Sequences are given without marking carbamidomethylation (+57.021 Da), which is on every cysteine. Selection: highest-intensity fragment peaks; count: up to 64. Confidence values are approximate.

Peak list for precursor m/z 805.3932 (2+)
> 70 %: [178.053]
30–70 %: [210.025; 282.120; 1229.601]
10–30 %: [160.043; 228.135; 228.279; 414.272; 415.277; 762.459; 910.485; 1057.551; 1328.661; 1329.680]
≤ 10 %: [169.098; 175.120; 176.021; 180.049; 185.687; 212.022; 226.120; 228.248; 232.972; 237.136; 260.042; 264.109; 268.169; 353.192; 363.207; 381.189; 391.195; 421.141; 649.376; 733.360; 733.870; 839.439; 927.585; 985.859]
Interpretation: SGHVGDFAGYYAPIR
Certainty: very strong
Mods: none
Chemical formula: C74H104N20O21
Calculated mass: 1608.7685 Da
Precursor error: +2.1 ppm
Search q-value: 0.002
Stretches of unproven order: S1-G2, G5-D6, G9-I14
Labelled peaks: 282.120 is b3, 1229.601 is y11, 1328.661 is y12, 1057.551 is y9, 910.485 is y8, 381.189 is b4, 839.439 is y7, 264.109 is b3-H2O, 353.192 is a4, 175.120 is y1, 733.360 is y13(2+)

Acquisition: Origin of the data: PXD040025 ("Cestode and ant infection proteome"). Taxonomy: Temnothorax nylanderi. The protease used was trypsin. The measurements used Q Exactive HF as the mass spectrometer and HCD for fragmentation.